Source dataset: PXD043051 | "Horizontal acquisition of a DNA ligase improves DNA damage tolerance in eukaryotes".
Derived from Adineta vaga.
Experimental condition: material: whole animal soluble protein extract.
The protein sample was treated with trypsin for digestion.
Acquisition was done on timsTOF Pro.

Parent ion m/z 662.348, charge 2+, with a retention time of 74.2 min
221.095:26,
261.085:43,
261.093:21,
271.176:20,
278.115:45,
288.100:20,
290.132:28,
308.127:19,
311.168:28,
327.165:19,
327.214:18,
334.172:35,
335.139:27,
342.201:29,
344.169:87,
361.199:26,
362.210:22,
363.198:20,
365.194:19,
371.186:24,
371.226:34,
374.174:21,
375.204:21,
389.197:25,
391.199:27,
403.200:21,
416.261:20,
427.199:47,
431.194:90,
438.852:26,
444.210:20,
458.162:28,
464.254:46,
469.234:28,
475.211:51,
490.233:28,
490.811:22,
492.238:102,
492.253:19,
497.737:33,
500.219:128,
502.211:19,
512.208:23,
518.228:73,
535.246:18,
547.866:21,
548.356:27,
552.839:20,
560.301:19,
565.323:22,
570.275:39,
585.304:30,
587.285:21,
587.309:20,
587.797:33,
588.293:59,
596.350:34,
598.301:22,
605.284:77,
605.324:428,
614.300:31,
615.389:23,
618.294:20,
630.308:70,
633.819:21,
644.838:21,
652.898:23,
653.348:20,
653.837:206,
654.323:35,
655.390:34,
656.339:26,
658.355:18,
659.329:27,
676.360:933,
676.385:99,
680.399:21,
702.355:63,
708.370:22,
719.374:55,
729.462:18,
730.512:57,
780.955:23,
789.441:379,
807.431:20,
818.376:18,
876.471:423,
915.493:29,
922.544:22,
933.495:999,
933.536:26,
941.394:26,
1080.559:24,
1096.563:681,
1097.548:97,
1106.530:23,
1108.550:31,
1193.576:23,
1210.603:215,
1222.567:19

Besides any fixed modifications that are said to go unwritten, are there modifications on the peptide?
No, there is none to report.

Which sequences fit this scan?
LNYGSIALMWR
Match probability: 0.99

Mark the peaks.
internal NY at 278.115; internal YGS at 308.127; y(2)-17 at 344.169; y(2) at 361.199; a(3) at 363.198; b(3)-17 at 374.174; b(3) at 391.199; b(4)-17 at 431.194; y(3)-17 at 475.211; y(3) at 492.238; b(5)-17 at 518.228; b(5) at 535.246; y(4)-18 at 587.309; y(4)-17 at 588.293; y(4) at 605.324; p-18^2 at 653.348; p-17^2 at 653.837; y(5)-17 at 659.329; y(5) at 676.360; b(7)-17 at 702.355; b(7) at 719.374; y(6) at 789.441; y(7) at 876.471; y(8)-18 at 915.493; y(8) at 933.495; y(9) at 1096.563; y(10)-17 at 1193.576; y(10) at 1210.603

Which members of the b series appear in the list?
b3, b5 and b7.

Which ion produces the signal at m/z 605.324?
m/z 605.324, ion y(4), the last 4 residues (LMWR), charge 1+.

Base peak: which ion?
The ion observed at m/z 933.495 is y(8). It represents the last 8 residues (GSIALMWR), charge 1+.